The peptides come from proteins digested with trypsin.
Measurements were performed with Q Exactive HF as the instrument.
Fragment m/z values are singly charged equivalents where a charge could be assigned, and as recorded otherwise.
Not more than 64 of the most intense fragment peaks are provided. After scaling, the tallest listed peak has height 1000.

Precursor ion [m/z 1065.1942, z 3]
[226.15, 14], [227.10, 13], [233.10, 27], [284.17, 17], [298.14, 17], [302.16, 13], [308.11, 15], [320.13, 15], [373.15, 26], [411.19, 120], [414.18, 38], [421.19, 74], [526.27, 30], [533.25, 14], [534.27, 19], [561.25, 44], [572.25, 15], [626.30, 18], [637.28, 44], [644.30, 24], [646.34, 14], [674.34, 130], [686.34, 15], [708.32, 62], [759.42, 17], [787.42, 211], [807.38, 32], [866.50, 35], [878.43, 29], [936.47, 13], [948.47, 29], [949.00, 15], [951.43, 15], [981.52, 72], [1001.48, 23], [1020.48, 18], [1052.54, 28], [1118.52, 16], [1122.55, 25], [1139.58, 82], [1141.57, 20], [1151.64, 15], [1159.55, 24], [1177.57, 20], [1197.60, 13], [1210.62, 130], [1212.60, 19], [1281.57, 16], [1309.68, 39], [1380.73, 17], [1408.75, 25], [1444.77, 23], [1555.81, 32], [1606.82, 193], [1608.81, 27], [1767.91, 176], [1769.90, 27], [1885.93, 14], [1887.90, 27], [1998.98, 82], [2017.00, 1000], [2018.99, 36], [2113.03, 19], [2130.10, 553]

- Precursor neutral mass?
  3192.561 Da, from (m/z − 1.00728) × 3.

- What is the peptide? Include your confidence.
  TMSAPGVC(cam)FIIPPTDPEAVASADNLINQHK
P(correct): 0.99

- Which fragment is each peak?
  284.17 [y2] | 526.27 [y4] | 866.50 [y7] | 981.52 [y8] | 1052.54 [y9] | 1139.58 [y10] | 1210.62 [y11] | 1309.68 [y12] | 1380.73 [y13] | 1606.82 [y15] | 2017.00 [y19] | 2130.10 [y20] | 233.10 [b2] | 320.13 [b3] | 644.30 [b7] | 1177.57 [b11] | 1122.55 [y10-NH3] | 646.34 [y12-H2O 2+] | 1998.98 [y19-H2O] | 2113.03 [y20-NH3] | 373.15 [b4-H2O] | 626.30 [b7-H2O] | 1159.55 [b11-H2O] | 227.10 [int PE] | 298.14 [int PEA] | 308.11 [int C(cam)F] | 411.19 [int PPTD] | 414.18 [int PGVC(cam)] | 421.19 [int C(cam)FI] | 534.27 [int C(cam)FII] | 561.25 [int PGVC(cam)F] | 637.28 [int PPTDPE] | 674.34 [int PGVC(cam)FI]

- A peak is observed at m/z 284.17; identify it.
  At m/z 284.17: y2, corresponding to the last 2 residues (HK), charge 1+.

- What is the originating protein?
  Periplakin isoform X1 (ppl, A0AC58IPA3), residues 448 to 477.

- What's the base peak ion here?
  What appears at m/z 2017.00 is y19, namely the last 19 residues (PPTDPEAVASADNLINQHK), charge 1+.

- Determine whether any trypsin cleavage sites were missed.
  No, none.